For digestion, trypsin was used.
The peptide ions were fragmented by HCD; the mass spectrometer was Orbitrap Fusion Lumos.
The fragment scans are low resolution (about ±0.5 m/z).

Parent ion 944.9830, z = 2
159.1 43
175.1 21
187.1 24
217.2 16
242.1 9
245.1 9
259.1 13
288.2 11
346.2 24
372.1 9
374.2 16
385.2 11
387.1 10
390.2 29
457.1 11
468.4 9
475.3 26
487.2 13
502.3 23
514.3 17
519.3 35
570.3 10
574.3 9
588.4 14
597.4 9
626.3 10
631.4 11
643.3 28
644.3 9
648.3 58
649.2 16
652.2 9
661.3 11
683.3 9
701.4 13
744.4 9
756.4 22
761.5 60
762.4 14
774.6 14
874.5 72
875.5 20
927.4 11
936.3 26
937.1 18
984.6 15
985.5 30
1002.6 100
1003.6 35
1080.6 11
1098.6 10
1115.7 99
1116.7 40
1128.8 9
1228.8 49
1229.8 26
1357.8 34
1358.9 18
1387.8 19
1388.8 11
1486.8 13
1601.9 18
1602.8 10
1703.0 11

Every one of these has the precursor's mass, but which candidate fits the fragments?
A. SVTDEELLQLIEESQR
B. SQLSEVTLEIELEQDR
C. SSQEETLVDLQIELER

It is A, SVTDEELLQLIEESQR. The b and y ions that match come to 18 for A, 3 for B and 2 for C.

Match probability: 99%
Matched peaks: 159.1 [a2] | 175.1 [y1] | 187.1 [b2] | 288.2 [b3] | 385.2 [b4-18] | 390.2 [y3] | 514.3 [b5-18] | 519.3 [y4] | 631.4 [y5-17] | 643.3 [b6-18] | 644.3 [b6-18 13C] | 648.3 [y5] | 649.2 [y5 13C] | 661.3 [b6] | 756.4 [b7-18] | 761.5 [y6] | 762.4 [y6 13C] | 874.5 [y7] | 875.5 [y7 13C] | 936.3 [precursor-18^2] | 984.6 [y8-18] | 985.5 [y8-17] | 1002.6 [y8] | 1003.6 [y8 13C] | 1098.6 [y9-17] | 1115.7 [y9] | 1116.7 [y9 13C] | 1228.8 [y10] | 1229.8 [y10 13C] | 1357.8 [y11] | 1358.9 [y11 13C] | 1486.8 [y12] | 1601.9 [y13] | 1602.8 [y13 13C] | 1703.0 [y14]